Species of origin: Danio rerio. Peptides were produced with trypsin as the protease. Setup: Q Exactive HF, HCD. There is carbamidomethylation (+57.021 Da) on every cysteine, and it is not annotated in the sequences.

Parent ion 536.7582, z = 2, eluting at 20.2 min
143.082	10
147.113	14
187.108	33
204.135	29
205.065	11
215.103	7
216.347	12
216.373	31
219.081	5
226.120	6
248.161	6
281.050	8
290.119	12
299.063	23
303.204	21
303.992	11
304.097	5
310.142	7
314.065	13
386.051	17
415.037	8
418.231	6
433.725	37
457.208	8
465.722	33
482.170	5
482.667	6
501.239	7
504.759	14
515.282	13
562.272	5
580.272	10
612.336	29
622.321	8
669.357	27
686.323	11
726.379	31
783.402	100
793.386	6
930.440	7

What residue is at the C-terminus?
Lysine, symbol K.

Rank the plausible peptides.
AAM[Oxidation]GGGPPDVGK (0.99)

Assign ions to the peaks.
143.082: b2, 147.113: y1, 187.108: y2-NH3, 204.135: y2, 205.065: internal-M[Oxidation]G, 215.103: internal-DV, 219.081: internal-AM[Oxidation], 226.120: b3-CH4SO, 290.119: b3, 303.204: y3, 310.142: internal-PPD, 418.231: y4, 433.725: y10-CH4SO++, 457.208: y10-NH3++, 465.722: y10++, 501.239: y11++, 504.759: precursor-CH4SO++, 515.282: y5, 612.336: y6, 669.357: y7, 726.379: y8, 783.402: y9, 930.440: y10

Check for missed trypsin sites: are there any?
Zero.